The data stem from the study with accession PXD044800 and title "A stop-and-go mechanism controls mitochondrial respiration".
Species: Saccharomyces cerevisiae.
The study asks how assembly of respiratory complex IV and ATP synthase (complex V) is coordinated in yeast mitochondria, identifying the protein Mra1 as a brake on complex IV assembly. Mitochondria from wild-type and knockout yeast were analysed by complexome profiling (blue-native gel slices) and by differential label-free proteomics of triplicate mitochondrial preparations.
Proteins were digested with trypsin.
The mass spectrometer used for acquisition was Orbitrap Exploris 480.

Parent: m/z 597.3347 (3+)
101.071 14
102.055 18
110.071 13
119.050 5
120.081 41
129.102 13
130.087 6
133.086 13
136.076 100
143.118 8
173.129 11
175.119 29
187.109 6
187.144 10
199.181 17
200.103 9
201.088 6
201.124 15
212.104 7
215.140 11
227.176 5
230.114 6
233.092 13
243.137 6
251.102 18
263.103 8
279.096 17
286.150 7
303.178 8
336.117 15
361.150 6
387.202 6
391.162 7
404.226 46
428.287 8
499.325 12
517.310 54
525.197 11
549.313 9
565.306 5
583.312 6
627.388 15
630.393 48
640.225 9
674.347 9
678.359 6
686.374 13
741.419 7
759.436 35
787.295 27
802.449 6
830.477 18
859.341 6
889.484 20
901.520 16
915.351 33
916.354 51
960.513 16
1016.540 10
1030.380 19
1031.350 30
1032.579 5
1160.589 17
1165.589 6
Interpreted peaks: 175.119 -> y1, 303.178 -> y2, 404.226 -> y3, 517.310 -> y4, 630.393 -> y5, 759.436 -> y6, 830.477 -> y7, 901.520 -> y8, 1016.540 -> y9, 428.287 -> b4, 499.325 -> b5, 627.388 -> b6, 889.484 -> b8, 960.513 -> b9, 1160.589 -> b11, 286.150 -> y2-17, 387.202 -> y3-17, 741.419 -> y6-18, 391.162 -> internal-QFD, 101.071 -> Imm-Q, 102.055 -> Imm-E, 120.081 -> Imm-F
Candidates:
- KSIVAQFDAAELITQR | 0.90
Chemical formula: C79H132N22O25; Precursor mass error: +5.0 ppm; Species: Saccharomyces cerevisiae; Order not shown by the fragments: K1-V4